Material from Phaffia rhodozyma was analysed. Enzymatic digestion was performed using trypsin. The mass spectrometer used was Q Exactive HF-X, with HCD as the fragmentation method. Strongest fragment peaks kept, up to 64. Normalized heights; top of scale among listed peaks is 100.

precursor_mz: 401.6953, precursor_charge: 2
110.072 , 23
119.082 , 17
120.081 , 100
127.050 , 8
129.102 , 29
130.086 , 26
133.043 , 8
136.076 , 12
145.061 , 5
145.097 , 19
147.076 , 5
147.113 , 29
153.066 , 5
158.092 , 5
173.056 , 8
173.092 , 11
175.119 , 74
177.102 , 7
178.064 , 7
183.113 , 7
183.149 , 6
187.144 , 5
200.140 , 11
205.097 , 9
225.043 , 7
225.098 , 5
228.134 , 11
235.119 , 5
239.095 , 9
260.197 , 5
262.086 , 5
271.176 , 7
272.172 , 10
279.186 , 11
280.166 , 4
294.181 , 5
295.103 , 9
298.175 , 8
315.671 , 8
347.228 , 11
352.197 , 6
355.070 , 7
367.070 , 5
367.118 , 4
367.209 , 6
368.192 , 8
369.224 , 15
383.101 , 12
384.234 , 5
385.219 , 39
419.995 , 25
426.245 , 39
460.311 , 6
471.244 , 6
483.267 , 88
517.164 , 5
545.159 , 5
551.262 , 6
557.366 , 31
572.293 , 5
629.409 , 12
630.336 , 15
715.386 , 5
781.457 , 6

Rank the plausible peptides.
1. GDFGGPPR: 0.99

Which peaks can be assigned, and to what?
120.081 [F immonium] | 483.267 [y5] | 175.119 [y1] | 426.245 [y4] | 369.224 [y3] | 630.336 [y6] | 272.172 [y2] | 205.097 [int(FG)] | 173.056 [b2] | 315.671 [y6 2+] | 177.102 [int(FG-CO)] | 352.197 [y3-NH3] | 158.092 [y1-NH3] | 145.061 [a2]

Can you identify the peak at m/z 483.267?
At m/z 483.267: y5, corresponding to the last 5 residues (GGPPR), charge 1+.

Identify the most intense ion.
At m/z 120.081 the ion is F immonium, which denotes the immonium ion of phenylalanine.

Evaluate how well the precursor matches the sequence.
The calculated value is m/z 401.6958, and the resulting error is -1.1 ppm.